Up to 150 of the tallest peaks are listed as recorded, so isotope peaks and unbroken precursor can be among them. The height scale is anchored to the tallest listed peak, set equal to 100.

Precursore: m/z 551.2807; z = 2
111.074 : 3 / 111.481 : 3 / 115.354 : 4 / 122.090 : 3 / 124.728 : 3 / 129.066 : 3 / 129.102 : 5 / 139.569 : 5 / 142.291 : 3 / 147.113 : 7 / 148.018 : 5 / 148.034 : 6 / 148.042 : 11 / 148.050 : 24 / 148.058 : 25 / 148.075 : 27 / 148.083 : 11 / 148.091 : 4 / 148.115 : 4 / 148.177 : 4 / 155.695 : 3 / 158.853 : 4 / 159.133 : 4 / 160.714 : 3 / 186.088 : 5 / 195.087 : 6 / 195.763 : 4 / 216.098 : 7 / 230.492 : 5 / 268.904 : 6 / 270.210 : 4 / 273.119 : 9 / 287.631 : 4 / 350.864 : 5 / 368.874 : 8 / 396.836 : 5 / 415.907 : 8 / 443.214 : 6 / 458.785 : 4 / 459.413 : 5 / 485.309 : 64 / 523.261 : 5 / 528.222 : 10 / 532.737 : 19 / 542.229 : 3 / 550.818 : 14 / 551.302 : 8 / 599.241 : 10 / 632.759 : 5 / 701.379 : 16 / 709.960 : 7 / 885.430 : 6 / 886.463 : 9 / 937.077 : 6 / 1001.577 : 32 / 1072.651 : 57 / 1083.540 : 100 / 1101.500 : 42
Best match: QSGQTDPLQK (confidence 99%)
Chemical formula: C45H76N14O18
Monoisotopic mass: 1100.5462 Da
Precursor mass error: +0.6 ppm
Matched intensity: 19%
Bond coverage: 5 of 9
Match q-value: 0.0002
Protein's organism: Homo sapiens
Precursor neutral mass: 1100.547 Da
Stretches of unproven order: Q1-S2, T5-D6, P7-Q9
Marked peaks: 147.113 is y1, 485.309 is y4, 701.379 is y6, 886.463 is y8, 216.098 is b2, 273.119 is b3, 129.102 is y1-H2O, 599.241 is b6-H2O

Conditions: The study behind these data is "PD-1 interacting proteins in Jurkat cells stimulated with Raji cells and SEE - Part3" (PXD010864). The sample under study is from Homo sapiens. Recorded for this sample: strain: Jurkat T cells with Raji B cells; material: cell lysate; extract: Strep-Tactin affinity purification of PD-1 complexes. Protein cleavage by trypsin. Acquisition was done on Orbitrap Fusion Lumos. Fragment m/z values are singly charged equivalents where a charge could be assigned, and as recorded otherwise.